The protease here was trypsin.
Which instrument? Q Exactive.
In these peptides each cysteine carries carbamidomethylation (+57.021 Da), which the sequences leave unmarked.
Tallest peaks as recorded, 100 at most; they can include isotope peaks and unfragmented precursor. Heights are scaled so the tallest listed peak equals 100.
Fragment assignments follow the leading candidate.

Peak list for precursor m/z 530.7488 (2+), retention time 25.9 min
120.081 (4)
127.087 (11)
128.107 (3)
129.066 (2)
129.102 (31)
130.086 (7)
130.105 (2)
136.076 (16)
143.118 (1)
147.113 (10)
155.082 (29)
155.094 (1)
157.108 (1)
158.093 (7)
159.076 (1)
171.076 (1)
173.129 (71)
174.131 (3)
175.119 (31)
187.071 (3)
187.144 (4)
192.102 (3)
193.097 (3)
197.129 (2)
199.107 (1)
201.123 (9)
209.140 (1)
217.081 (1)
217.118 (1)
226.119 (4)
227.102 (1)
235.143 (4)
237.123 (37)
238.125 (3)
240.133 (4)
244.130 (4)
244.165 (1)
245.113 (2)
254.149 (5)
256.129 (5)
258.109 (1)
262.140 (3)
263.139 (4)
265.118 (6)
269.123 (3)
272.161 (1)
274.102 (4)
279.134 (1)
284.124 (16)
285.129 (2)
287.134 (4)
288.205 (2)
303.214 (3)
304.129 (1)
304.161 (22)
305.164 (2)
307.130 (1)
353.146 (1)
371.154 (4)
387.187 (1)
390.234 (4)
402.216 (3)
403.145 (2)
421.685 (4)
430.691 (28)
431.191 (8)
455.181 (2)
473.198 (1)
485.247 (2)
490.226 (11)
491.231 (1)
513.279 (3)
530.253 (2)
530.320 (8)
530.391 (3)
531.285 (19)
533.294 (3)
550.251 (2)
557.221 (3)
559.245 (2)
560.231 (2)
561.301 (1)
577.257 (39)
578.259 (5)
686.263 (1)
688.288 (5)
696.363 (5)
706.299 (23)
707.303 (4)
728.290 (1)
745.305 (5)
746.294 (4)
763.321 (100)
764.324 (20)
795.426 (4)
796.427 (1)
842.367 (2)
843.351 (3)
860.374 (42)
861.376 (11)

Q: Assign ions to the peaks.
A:
175.119 → y1 +R
304.161 → y2 +E
490.226 → y4 +GE
577.257 → y5 +S
706.299 → y6 +E
763.321 → y7 +G
860.374 → y8 +P
430.691 → y8^2+
201.123 → b2 +SL
157.108 → y1-18
158.093 → y1-17
287.134 → y2-17
473.198 → y4-17
559.245 → y5-18
560.231 → y5-17
688.288 → y6-18
745.305 → y7-18
746.294 → y7-17
842.367 → y8-18
843.351 → y8-17
421.685 → y8-18^2+
173.129 → a2
127.087 → int(PG-28)
155.082 → int(PG)
159.076 → int(GE-28)
187.071 → int(GE)
217.081 → int(ES)
274.102 → int(GES)
284.124 → int(PGE)
371.154 → int(PGES)
403.145 → int(ESGE)
557.221 → int(PGESGE)
174.131 → a2 M+1
285.129 → int(PGE) M+1
305.164 → y2 M+1
431.191 → y8^2+ M+1
491.231 → y4 M+1
578.259 → y5 M+1
707.303 → y6 M+1
764.324 → y7 M+1
861.376 → y8 M+1

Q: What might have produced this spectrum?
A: {"SLPGESGEER": "confident, 99%"}

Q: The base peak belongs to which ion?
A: Identity of m/z 763.321: y7 - the last 7 residues (GESGEER), charge 1+.